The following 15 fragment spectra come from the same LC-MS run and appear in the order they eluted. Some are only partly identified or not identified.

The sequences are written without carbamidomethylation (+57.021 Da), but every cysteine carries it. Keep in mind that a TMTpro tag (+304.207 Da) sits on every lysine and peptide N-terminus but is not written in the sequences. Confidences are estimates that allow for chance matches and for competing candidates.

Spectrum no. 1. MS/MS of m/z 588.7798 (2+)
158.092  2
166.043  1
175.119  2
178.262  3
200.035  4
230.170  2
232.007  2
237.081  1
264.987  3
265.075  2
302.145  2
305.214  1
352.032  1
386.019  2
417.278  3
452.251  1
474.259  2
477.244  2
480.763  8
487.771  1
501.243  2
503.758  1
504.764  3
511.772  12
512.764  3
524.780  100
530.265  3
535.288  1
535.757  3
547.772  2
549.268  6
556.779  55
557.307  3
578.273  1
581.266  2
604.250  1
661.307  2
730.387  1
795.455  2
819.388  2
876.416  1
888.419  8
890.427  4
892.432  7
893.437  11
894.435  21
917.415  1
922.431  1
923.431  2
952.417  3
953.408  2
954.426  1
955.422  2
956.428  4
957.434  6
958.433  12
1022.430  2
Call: M[+15.9949]M[+15.9949]MQSGR [fairly high, 85%]; or M[+15.9949]MM[+15.9949]QSGR [very low, 5%]
The peaks do not settle the modification site.
Monoisotopic mass: 1175.5422 Da | Residues whose order the peaks leave open: M3-G6
Labelled peaks, assuming the first:
556.779 → prec-64^2+
175.119 → y1
302.145 → y3-17
158.092 → y1-17
661.307 → y6-64
581.266 → b2-18
452.251 → b1
578.273 → y5
535.288 → b2-64
305.214 → cleaved tag

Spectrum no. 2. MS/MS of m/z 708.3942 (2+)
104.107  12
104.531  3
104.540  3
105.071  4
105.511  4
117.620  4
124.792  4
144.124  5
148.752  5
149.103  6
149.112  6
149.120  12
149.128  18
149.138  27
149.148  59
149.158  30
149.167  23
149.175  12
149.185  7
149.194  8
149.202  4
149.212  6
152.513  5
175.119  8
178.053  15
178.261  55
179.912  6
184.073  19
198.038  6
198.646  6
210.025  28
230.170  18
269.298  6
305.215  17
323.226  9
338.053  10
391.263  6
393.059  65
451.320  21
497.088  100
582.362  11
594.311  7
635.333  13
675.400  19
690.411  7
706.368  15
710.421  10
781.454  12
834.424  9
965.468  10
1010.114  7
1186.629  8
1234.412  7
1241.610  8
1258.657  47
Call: NTDAQMK [fairly high, 90%]
Monoisotopic mass: 1414.7735 Da | Protein match: Synemin (Synm, Q70IV5) | Location: 438-444 | Residues whose order the peaks leave open: N1-D3
Labelled peaks:
451.320 → y1
305.215 → cleaved tag
706.368 → b4
635.333 → b3
781.454 → y4
582.362 → y2
965.468 → b6
710.421 → y3
834.424 → b5
391.263 → a1

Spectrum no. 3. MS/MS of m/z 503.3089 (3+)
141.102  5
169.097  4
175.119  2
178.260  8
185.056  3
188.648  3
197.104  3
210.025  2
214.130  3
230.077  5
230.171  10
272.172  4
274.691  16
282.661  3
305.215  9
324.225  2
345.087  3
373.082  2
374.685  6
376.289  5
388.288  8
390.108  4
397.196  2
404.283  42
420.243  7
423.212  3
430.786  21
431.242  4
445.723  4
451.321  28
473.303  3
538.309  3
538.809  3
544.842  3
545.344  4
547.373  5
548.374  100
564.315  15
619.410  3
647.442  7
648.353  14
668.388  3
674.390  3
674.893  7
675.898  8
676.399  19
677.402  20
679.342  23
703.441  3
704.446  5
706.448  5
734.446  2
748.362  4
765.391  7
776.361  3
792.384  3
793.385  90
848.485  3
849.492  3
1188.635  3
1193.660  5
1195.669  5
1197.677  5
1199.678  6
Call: DIDGRPVK [low, 60%]; or DIDGRVPK [very low, 25%]
The order of two neighbouring residues is in doubt.
Labelled peaks, assuming the first:
451.321 → y1
430.786 → y5^2+
648.353 → b3
305.215 → cleaved tag
647.442 → y3
420.243 → b1
431.242 → b5^2+
545.344 → y7^2+ 13C
544.842 → y7^2+
324.225 → y3^2+

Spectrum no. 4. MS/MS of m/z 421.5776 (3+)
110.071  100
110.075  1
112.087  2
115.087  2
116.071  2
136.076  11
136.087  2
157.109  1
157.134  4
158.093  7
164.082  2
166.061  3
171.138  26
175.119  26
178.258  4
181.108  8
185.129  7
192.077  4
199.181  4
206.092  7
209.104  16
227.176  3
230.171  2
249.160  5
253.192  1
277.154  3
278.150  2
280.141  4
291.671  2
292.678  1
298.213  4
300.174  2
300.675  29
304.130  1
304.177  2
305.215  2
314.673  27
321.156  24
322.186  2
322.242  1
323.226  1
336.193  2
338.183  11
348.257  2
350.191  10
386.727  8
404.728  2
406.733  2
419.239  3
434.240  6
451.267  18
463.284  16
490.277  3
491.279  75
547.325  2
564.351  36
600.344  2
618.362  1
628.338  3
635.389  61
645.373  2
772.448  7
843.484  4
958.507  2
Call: DAHALIYR [high, 99%]
Monoisotopic mass: 1261.7104 Da | Protein match: Large ribosomal subunit protein mL39 (Mrpl39, Q9JKF7) | Location: 202-209 | Residues whose order the peaks leave open: none
Labelled peaks:
110.071 → immonium H
491.279 → b2
635.389 → y5
564.351 → y4
314.673 → b3^2+
175.119 → y1
321.156 → y2-17
451.267 → y3
209.104 → int. AH
463.284 → a2
338.183 → y2
136.076 → immonium Y
350.191 → b4^2+
181.108 → int. AH-28
386.727 → y6^2+
772.448 → y6
185.129 → int. AL
158.093 → y1-17
434.240 → y3-17
249.160 → int. IY-28
157.134 → int. AL-28
843.484 → y7
298.213 → int. ALI
280.141 → int. AHA
199.181 → int. LI-28
628.338 → b3
227.176 → int. LI
277.154 → int. IY
305.215 → cleaved tag
547.325 → y4-17
406.733 → b5^2+
112.087 → immonium R-17
600.344 → a3
322.186 → int. HAL
618.362 → y5-17
157.109 → y1-18

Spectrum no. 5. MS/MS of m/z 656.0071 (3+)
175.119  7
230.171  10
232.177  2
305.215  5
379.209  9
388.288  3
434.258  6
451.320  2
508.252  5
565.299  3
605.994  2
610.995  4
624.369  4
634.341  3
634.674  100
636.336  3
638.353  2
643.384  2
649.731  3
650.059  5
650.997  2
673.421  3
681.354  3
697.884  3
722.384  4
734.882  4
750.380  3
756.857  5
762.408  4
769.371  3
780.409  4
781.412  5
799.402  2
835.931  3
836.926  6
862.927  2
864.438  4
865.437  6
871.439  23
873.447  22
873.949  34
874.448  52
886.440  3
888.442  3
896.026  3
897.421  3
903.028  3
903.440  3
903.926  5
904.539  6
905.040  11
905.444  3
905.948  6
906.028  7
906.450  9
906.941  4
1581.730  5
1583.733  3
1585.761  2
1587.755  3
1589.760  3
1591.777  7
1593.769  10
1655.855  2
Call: EMANM[+15.9949]KEEFGR [fairly high, 90%]
Monoisotopic mass: 1964.9945 Da | Protein match: Myosin-6 (Myh6, Q02566) | Location: 850-860 | Residues whose order the peaks leave open: K6-E7, F9-G10
Labelled peaks:
634.674 → prec-64^3+
379.209 → y3
175.119 → y1
434.258 → b1
508.252 → y4
305.215 → cleaved tag
722.384 → a4
636.336 → b3
750.380 → b4
565.299 → b2
897.421 → b5

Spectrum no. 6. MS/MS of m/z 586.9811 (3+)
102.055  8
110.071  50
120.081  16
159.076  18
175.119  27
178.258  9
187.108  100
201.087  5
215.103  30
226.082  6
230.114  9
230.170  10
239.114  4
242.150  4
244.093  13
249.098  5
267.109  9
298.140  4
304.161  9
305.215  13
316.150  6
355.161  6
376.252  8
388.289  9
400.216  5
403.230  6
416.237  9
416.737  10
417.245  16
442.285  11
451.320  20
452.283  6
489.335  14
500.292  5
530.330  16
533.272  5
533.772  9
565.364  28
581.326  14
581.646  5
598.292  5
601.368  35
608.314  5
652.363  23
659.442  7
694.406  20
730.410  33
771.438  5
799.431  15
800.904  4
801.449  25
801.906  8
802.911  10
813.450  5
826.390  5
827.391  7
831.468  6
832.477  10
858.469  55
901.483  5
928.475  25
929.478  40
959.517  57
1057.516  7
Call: FEAFEHENK [high, 99%]
Monoisotopic mass: 1757.9234 Da | Protein match: Vacuolar protein sorting-associated protein 29 (Vps29, Q9QZ88) | Location: 119-127 | Residues whose order the peaks leave open: none
Labelled peaks:
110.071 → immonium H
565.364 → y2
928.475 → b5
652.363 → b3
451.320 → y1
694.406 → y3
120.081 → immonium F
799.431 → b4
581.326 → b2
305.215 → cleaved tag
416.237 → y4^2+
102.055 → immonium E
452.283 → b1
831.468 → y4
813.450 → y4-18
771.438 → a4
533.272 → b6^2+

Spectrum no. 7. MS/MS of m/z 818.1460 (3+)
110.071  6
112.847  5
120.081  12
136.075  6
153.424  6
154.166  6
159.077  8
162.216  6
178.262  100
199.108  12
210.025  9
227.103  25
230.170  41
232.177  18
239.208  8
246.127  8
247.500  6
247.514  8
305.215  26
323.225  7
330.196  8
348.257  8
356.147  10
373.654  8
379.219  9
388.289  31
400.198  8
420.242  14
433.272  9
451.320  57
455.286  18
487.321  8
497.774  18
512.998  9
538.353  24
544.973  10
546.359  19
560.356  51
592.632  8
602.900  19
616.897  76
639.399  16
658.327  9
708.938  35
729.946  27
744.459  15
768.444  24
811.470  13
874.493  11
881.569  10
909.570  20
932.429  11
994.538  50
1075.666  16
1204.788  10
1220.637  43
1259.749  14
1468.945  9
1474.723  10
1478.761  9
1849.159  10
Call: DGKPLLPEPEETSK [high, 99%]
Monoisotopic mass: 2451.4042 Da | Protein match: Calpastatin (Cast, P51125) | Location: 428-441 | Residues whose order the peaks leave open: G2-K3, P4-L5, P7-E8, P9-E10
Labelled peaks:
616.897 → b6^2+
451.320 → y1
560.356 → b5^2+
994.538 → y6
1220.637 → y8
729.946 → b8^2+
305.215 → cleaved tag
227.103 → int. PE
768.444 → y4
538.353 → y2
909.570 → b3
497.774 → y6^2+
455.286 → b3^2+
639.399 → y3
420.242 → b1
199.108 → int. PE-28
356.147 → int. EPE
881.569 → a3

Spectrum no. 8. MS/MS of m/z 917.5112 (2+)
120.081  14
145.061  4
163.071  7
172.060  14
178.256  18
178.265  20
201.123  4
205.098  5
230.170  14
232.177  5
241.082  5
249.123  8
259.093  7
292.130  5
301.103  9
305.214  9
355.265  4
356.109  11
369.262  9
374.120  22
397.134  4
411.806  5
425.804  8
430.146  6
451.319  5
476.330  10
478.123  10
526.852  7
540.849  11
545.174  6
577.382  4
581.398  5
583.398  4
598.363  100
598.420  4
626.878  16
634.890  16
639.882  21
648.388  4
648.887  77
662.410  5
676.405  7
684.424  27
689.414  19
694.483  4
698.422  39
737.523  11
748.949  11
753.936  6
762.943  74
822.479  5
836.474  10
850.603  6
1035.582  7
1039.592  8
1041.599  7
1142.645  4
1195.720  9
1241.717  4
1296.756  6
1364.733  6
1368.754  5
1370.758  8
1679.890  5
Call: KITEDTVEFGS [high, 99%]
Monoisotopic mass: 1833.0017 Da | Protein match: ATP-binding cassette sub-family D member 3 (Abcd3, P55096) | Location: 649-659 | Residues whose order the peaks leave open: T3-D5, G10-S11
Labelled peaks:
598.363 → b5^2+
648.887 → b6^2+
762.943 → b8^2+
698.422 → b7^2+
639.882 → b6-18^2+
689.414 → b7-18^2+
120.081 → immonium F
737.523 → b1
836.474 → b9^2+
305.214 → cleaved tag
1195.720 → b5
163.071 → y2
850.603 → b2
753.936 → b8-18^2+
1296.756 → b6
292.130 → y3-18
205.098 → int. FG
145.061 → y2-18
201.123 → int. TV

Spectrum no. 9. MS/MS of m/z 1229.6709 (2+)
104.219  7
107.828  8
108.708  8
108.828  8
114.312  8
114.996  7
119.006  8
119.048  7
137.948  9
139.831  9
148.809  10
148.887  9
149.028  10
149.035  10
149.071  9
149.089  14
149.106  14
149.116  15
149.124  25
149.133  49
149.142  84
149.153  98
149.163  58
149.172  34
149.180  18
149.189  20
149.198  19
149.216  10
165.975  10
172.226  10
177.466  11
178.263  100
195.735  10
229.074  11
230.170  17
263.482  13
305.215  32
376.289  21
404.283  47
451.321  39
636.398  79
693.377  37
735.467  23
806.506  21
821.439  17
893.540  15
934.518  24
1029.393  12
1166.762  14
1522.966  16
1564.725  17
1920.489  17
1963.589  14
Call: VSSDQLSSENLTSAVGQK [high, 99%]
Monoisotopic mass: 2457.3208 Da | Protein match: von Willebrand factor A domain-containing protein 8 (Vwa8, Q8CC88) | Location: 1334-1351 | Residues whose order the peaks leave open: S2-D4, S7-T12, G16-Q17
Labelled peaks:
636.398 → y3
404.283 → b1
451.321 → y1
693.377 → b4
305.215 → cleaved tag
934.518 → b6
735.467 → y4
376.289 → a1
806.506 → y5
821.439 → b5
893.540 → y6

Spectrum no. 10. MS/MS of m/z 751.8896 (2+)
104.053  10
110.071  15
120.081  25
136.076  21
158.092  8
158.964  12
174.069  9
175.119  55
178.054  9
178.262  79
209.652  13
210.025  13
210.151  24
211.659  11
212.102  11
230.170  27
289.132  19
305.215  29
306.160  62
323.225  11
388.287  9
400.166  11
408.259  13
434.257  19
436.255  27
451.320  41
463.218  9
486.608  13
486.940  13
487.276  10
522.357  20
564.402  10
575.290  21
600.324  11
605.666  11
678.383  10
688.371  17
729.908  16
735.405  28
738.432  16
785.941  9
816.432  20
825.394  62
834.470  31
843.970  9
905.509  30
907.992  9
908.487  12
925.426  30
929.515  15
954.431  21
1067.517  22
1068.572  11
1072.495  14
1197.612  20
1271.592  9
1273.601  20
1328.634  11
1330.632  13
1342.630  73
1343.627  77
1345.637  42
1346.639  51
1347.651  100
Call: MIEGVAYEMR [high, 99%]
Monoisotopic mass: 1501.7594 Da | Protein match: Myosin-binding protein C, cardiac-type (Mybpc3, O70468) | Location: 832-841 | Residues whose order the peaks leave open: none
Labelled peaks:
306.160 → y2
825.394 → y7
175.119 → y1
834.470 → b5
905.509 → b6
305.215 → cleaved tag
735.405 → b4
436.255 → b1
1067.517 → y9
136.076 → immonium Y
954.431 → y8
1197.612 → b8
289.132 → y2-17
408.259 → a1
1068.572 → b7
104.053 → immonium M
678.383 → b3
463.218 → int. VAYE
158.092 → y1-17

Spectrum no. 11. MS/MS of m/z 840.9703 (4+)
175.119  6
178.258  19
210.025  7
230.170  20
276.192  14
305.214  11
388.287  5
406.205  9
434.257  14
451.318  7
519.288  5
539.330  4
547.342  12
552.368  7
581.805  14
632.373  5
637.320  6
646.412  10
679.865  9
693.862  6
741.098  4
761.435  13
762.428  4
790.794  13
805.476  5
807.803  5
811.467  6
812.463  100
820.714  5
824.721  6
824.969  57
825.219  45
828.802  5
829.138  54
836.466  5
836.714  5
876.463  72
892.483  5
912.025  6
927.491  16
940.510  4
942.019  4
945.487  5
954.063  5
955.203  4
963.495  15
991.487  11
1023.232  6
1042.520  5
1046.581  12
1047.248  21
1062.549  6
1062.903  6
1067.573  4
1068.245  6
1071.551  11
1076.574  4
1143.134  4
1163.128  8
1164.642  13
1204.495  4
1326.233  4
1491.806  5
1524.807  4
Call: ELVDDSITNVKKDDPM[+15.9949]LLSSGR [high, 99%]
Monoisotopic mass: 3359.8428 Da | Protein match: Protein-L-isoaspartate(D-aspartate) O-methyltransferase (Pcmt1, P23506) | Location: 114-135 | Residues whose order the peaks leave open: T8-K11, K12-D13, P15-M16, S19-G21
Labelled peaks:
812.463 → y8-64
876.463 → b5
824.969 → prec-64^4+
829.138 → b14^3+
825.219 → prec-64^4+ 13C
927.491 → y9-64
963.495 → b6
434.257 → b1
790.794 → b13^3+
761.435 → b4
547.342 → b2
991.487 → y9
305.214 → cleaved tag
646.412 → b3
406.205 → y4
912.025 → b11^2+
175.119 → y1
1042.520 → y10-64
836.714 → prec-17^4+
945.487 → b6-18
836.466 → prec-18^4+
519.288 → y5
632.373 → y6
1076.574 → b7
762.428 → y15^3+
1143.134 → y15^2+

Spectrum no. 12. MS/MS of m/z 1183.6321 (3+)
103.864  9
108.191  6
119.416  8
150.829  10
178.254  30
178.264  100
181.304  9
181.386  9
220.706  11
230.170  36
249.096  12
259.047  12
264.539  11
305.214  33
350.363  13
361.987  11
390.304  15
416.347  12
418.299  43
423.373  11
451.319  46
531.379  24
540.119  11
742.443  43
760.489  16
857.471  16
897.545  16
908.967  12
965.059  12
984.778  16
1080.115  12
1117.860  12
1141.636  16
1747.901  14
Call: LLTQHENIKNEIDNYEEDYQK [fairly high, 90%]
Monoisotopic mass: 3547.8616 Da | Protein match: Spectrin beta chain, non-erythrocytic 1 (Sptbn1, Q62261) | Location: 1100-1120 | Residues whose order the peaks leave open: T3-Q4, E6-E11, I12-E17, Y19-Q20
Labelled peaks:
451.319 → y1
418.299 → b1
742.443 → y3
305.214 → cleaved tag
531.379 → b2
760.489 → b4
897.545 → b5
857.471 → y4
390.304 → a1
965.059 → b11^2+

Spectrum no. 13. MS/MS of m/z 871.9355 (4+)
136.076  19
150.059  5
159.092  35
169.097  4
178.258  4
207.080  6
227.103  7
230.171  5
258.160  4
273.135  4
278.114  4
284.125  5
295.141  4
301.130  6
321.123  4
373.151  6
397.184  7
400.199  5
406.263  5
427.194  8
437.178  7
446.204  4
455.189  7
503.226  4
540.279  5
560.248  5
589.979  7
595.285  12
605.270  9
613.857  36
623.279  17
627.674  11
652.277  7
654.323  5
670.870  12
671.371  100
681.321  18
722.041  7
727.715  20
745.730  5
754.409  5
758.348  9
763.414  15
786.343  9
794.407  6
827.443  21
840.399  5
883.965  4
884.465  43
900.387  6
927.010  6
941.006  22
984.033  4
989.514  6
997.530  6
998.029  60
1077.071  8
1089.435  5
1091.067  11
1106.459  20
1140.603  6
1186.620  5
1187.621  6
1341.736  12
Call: TCDIKDPSQNINWVVPEGGGGPAYNGM [high, 99%]
Monoisotopic mass: 3483.7048 Da | Protein match: Electron transfer flavoprotein-ubiquinone oxidoreductase, mitochondrial (Etfdh, Q921G7) | Location: 590-616 | Residues whose order the peaks leave open: C2-D3, P7-S8, P16-G21, P22-Y24
Labelled peaks:
671.371 → b6^2+
998.029 → b12^2+
884.465 → b10^2+
613.857 → b5^2+
159.092 → immonium W
941.006 → b11^2+
827.443 → b9^2+
1106.459 → y12
136.076 → immonium Y
681.321 → b3
763.414 → b8^2+
1341.736 → b6
1091.067 → b13^2+
427.194 → int. PSQN
455.189 → int. PEGGGG
652.277 → y6
227.103 → int. PE
1140.603 → b14^2+
301.130 → int. NW
207.080 → y2
794.407 → b4
989.514 → b12-17^2+
1089.435 → y12-17
150.059 → y1
406.263 → b1
540.279 → int. PSQNI
284.125 → int. PEG
400.199 → int. NWV
754.409 → b8-18^2+
654.323 → int. PSQNIN
273.135 → int. NW-28
169.097 → int. PA
278.114 → int. YN
446.204 → int. PAYN
503.226 → int. PAYNG
321.123 → y3

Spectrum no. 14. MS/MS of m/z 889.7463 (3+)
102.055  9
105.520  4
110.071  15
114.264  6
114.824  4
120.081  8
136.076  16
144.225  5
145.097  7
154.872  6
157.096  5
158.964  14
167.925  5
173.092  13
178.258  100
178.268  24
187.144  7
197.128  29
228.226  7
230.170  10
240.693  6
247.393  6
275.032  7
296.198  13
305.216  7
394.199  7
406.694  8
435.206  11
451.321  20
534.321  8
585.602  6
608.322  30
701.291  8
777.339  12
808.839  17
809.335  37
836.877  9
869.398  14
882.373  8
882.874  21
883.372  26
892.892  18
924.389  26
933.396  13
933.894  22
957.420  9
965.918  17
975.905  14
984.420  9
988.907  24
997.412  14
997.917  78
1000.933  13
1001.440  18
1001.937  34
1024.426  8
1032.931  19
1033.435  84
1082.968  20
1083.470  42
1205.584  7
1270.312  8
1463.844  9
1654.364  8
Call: TSDM[+15.9949]GGYATCHDFTEAVITALS [fairly high, 90%]
Monoisotopic mass: 2666.2165 Da | Protein match: Isocitrate dehydrogenase [NAD] subunit, mitochondrial (Idh3b, A0A668KL51) | Location: 359-380 | Residues whose order the peaks leave open: T1-D3, M4-G6, Y7-D12, T14-E15, V17-S22
Labelled peaks:
608.322 → b3
1032.931 → b16^2+
808.839 → b12^2+
136.076 → immonium Y
110.071 → immonium H
869.398 → b6
997.412 → b15^2+
102.055 → immonium E
882.373 → b13^2+
120.081 → immonium F
305.216 → cleaved tag

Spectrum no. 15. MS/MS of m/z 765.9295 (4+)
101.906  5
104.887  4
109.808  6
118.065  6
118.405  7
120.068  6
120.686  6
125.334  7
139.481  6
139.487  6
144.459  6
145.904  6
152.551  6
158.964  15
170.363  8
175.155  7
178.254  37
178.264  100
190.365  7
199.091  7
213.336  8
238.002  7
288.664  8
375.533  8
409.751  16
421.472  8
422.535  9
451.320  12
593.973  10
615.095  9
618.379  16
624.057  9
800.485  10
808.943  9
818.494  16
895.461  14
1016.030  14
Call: EAIVTLVELGDDWERTEVLHK [fairly high, 90%]
Monoisotopic mass: 3059.6788 Da | Protein match: Spectrin alpha chain, erythrocytic 1 (Spta1, P08032) | Location: 176-196 | Residues whose order the peaks leave open: E1-I3, V4-T5, L6-D11, D12-R15, T16-H20
Labelled peaks:
818.494 → b5
618.379 → b3
1016.030 → b15^2+
451.320 → y1
800.485 → b5-18
808.943 → y10^2+

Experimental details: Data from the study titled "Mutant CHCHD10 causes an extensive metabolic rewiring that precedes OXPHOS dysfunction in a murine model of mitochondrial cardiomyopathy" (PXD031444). The sample was obtained from Mus musculus. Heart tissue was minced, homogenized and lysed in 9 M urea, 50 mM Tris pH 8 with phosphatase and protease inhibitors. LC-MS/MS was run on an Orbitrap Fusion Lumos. Recorded for this sample: material: heart. Proteolysis: trypsin. The instrument was Orbitrap Fusion Lumos, and the fragmentation method was HCD.